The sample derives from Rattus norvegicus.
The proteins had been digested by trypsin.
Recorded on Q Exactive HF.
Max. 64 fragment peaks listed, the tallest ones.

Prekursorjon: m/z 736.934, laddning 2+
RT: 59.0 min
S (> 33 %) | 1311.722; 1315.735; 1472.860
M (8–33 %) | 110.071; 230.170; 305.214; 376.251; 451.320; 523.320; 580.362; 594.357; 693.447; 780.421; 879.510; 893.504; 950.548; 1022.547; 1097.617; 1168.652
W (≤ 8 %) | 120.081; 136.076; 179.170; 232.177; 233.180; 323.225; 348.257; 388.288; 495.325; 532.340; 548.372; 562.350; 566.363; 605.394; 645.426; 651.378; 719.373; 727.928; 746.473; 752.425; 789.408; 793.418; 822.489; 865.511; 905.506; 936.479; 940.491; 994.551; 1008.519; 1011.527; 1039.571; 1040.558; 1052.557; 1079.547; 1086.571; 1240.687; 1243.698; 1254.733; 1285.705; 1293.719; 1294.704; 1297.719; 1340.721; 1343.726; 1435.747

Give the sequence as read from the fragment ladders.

Charge 2+ and m/z 736.934 put the neutral mass of the precursor at 1471.853 Da.

The y ladder begins at 19.018 (water plus a proton) and is read from the C-terminus:
y1 451.320: +432.302 = K(+304.21)
y2 580.362: +129.042 = E
y3 693.447: +113.085 = L/I
y4 822.489: +129.042 = E
y5 879.510: +57.021 = G
y6 950.548: +71.038 = A
y7 1097.617: +147.069 = F
Final y -> MH+: 375.24 = A with the terminal +304.21

b series, N-terminal end first, starting from the mass of a proton (1.007):
b1 376.251: +375.244 = A with the terminal +304.21
b2 523.320: +147.069 = F
b3 594.357: +71.037 = A
b4 651.378: +57.021 = G
b5 780.421: +129.043 = E
b6 893.504: +113.083 = L/I
b7 1022.547: +129.043 = E
MH+ minus water minus the last b ion: 432.30 = K(+304.21)

[TMTpro]-AFAGELEK[TMTpro], calculated mass 1471.853 Da, is the peptide that was matched. Note that the steps do not separate L from I.

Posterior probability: 99%
What each peak is:
y1+ +K[TMTpro]: 451.320
y2+ +E: 580.362
y3+ +L: 693.447
y4+ +E: 822.489
y5+ +G: 879.510
y6+ +A: 950.548
y7+ +F: 1097.617
b1+ +[TMTpro]-A: 376.251
b2+ +F: 523.320
b3+ +A: 594.357
b4+ +G: 651.378
b5+ +E: 780.421
b6+ +L: 893.504
b7+ +E: 1022.547
y2-H2O+: 562.350
a1+: 348.257
a2+: 495.325
a3+: 566.363
a5+: 752.425
a6+: 865.511
a7+: 994.551
precursor-H2O++: 727.928
precursor+: 1472.860
immonium F: 120.081
cleaved tag: 305.214